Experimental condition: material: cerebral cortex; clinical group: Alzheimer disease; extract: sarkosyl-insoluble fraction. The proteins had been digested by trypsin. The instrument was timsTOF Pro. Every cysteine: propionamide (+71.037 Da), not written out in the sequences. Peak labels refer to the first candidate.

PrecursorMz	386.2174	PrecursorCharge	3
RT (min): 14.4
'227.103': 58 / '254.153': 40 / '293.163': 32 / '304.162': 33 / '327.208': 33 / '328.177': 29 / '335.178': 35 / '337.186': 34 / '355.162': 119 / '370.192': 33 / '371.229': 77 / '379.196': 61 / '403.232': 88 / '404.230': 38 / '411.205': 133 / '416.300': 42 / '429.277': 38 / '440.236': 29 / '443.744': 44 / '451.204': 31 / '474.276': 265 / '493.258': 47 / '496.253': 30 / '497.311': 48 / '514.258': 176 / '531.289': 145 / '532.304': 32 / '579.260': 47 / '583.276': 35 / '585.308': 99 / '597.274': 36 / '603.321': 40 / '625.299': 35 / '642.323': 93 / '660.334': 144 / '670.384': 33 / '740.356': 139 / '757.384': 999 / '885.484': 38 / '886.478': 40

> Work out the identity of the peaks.
304.16 = y2 | 403.23 = y3 | 531.29 = y4 | 660.33 = y5 | 757.38 = y6 | 379.20 = y6(2+) | 885.48 = y7 | 497.31 = b5 | 514.26 = y4-NH3 | 642.32 = y5-H2O | 740.36 = y6-NH3 | 370.19 = y6-H2O(2+) | 254.15 = b3-H2O | 227.10 = PE internal | 355.16 = PEQ internal | 583.28 = PEQVE internal

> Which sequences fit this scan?
TGLKPEQVER [high, 99%]

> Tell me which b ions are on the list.
b5.

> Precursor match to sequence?
+4.8 ppm, based on a calculated m/z of 386.2155.

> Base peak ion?
That peak, m/z 757.384, is y6: the last 6 residues (PEQVER), charge 1+.